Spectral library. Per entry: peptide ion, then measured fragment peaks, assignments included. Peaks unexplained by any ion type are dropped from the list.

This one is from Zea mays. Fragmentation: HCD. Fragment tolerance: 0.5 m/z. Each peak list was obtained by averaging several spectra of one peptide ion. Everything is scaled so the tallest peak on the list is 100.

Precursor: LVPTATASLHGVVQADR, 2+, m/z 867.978
588.19: 6.5% <y5>
589.25: 1.6% <y5 isotope>
744.39: 18.4% <y7>
745.35: 5.2% <y7 isotope>
762.03: 100.0% <y15++>
881.39: 24.0% <y8>
882.38: 8.2% <y8 isotope>
994.50: 7.2% <y9>
995.46: 3.4% <y9 isotope>
1081.52: 15.0% <y10>
1152.54: 9.5% <y11>
1153.57: 4.7% <y11 isotope>
1253.57: 9.1% <y12>
1254.58: 4.5% <y12 isotope>
1324.63: 4.2% <y13>
1425.74: 3.3% <y14>
1522.77: 8.8% <y15>
1523.78: 5.2% <y15 isotope>
ID confidence: confident